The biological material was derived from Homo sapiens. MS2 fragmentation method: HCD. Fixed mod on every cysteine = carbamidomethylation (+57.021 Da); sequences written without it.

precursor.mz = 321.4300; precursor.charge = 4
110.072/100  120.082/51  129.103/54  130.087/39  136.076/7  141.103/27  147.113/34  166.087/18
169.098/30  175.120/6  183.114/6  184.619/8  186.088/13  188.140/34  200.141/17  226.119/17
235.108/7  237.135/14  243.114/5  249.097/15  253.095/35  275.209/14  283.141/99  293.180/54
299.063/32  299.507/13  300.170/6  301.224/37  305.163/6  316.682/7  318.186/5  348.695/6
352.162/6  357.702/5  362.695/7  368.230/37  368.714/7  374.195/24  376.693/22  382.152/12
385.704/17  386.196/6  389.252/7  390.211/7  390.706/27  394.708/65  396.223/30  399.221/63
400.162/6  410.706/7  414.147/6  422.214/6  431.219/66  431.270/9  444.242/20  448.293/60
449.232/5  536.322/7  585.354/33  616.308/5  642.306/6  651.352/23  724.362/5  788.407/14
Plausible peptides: {"PANIVHDFNKK": "very strong, 99%"}
Modifications: none; Chemical formula: C58H91N17O16; Precursor mass error: +6.2 ppm; Explained intensity: 54%; Backbone bonds with an ion: 9 of 10; Observed mass: 1281.691 Da; Order taken from the database: P1-A2
Peaks accounted for:
110.072/100 [imm(H)]  120.082/51 [imm(F)]  129.103/54 [y1-H2O]  130.087/39 [y1-NH3]  136.076/7 [unassigned]  141.103/27 [a2]  147.113/34 [y1]  166.087/18 [unassigned]
169.098/30 [b2]  175.120/6 [unassigned]  183.114/6 [unassigned]  184.619/8 [unassigned]  186.088/13 [internal-AN]  188.140/34 [unassigned]  200.141/17 [unassigned]  226.119/17 [unassigned]
235.108/7 [unassigned]  237.135/14 [internal-VH]  243.114/5 [unassigned]  249.097/15 [unassigned]  253.095/35 [internal-HD]  275.209/14 [y2]  283.141/99 [b3]  293.180/54 [unassigned]
299.063/32 [unassigned]  299.507/13 [unassigned]  300.170/6 [unassigned]  301.224/37 [unassigned]  305.163/6 [unassigned]  316.682/7 [b6²⁺]  318.186/5 [unassigned]  348.695/6 [unassigned]
352.162/6 [internal-VHD]  357.702/5 [unassigned]  362.695/7 [unassigned]  368.230/37 [a4]  368.714/7 [unassigned]  374.195/24 [b7²⁺]  376.693/22 [unassigned]  382.152/12 [unassigned]
385.704/17 [y6-H2O²⁺]  386.196/6 [y6-NH3²⁺]  389.252/7 [y3]  390.211/7 [unassigned]  390.706/27 [unassigned]  394.708/65 [y6²⁺]  396.223/30 [b4]  399.221/63 [unassigned]
400.162/6 [internal-HDF]  410.706/7 [unassigned]  414.147/6 [unassigned]  422.214/6 [unassigned]  431.219/66 [unassigned]  431.270/9 [unassigned]  444.242/20 [y7²⁺]  448.293/60 [unassigned]
449.232/5 [unassigned]  536.322/7 [y4]  585.354/33 [unassigned]  616.308/5 [unassigned]  642.306/6 [unassigned]  651.352/23 [y5]  724.362/5 [unassigned]  788.407/14 [y6]